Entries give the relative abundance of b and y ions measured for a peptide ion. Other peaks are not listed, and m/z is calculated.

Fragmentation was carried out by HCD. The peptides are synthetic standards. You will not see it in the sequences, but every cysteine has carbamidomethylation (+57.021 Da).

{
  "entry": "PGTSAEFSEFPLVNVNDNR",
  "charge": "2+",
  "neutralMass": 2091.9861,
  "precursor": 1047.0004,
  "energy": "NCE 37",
  "peak_list": [[155.081,303,"b2"],[175.119,229,"y1"],[256.129,357,"b3"],[289.162,999,"y2"],[343.161,144,"b4"],[404.189,80,"y3"],[414.198,116,"b5"],[518.232,140,"y4"],[543.241,254,"b6"],[617.300,118,"y5"],[690.309,98,"b7"],[731.343,314,"y6"],[830.411,150,"y7"],[906.384,44,"b9"],[943.496,79,"y8"],[1040.548,888,"y9"],[1187.617,286,"y10"],[1316.659,157,"y11"],[1403.691,313,"y12"],[1550.760,200,"y13"],[1679.802,72,"y14"],[1750.839,32,"y15"]]
}

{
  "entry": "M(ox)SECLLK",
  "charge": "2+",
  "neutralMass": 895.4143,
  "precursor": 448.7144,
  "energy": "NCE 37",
  "peak_list": [[147.113,999,"y1"],[235.075,173,"b2"],[260.197,712,"y2"],[267.159,8,"y4++"],[364.117,120,"b3"],[373.281,279,"y3"],[524.148,47,"b4"],[533.312,539,"y4"],[662.354,204,"y5"],[749.386,207,"y6"]]
}

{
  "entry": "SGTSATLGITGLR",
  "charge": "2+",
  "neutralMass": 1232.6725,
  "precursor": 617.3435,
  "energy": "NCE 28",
  "peak_list": [[145.061,36,"b2"],[175.119,46,"y1"],[246.108,141,"b3"],[288.203,15,"y2"],[333.140,27,"b4"],[345.224,102,"y3"],[365.235,5,"y7++"],[404.178,71,"b5"],[415.758,8,"y8++"],[446.272,244,"y4"],[451.277,5,"y9++"],[494.793,8,"y10++"],[505.225,48,"b6"],[545.317,12,"y11++"],[559.356,130,"y5"],[573.828,3,"y12++"],[616.378,999,"y6"],[618.309,34,"b7"],[675.331,20,"b8"],[729.462,373,"y7"],[788.415,10,"b9"],[830.509,584,"y8"],[889.463,5,"b10"],[901.547,232,"y9"],[988.579,191,"y10"],[1059.568,2,"b12"],[1089.626,10,"y11"],[1146.648,2,"y12"]]
}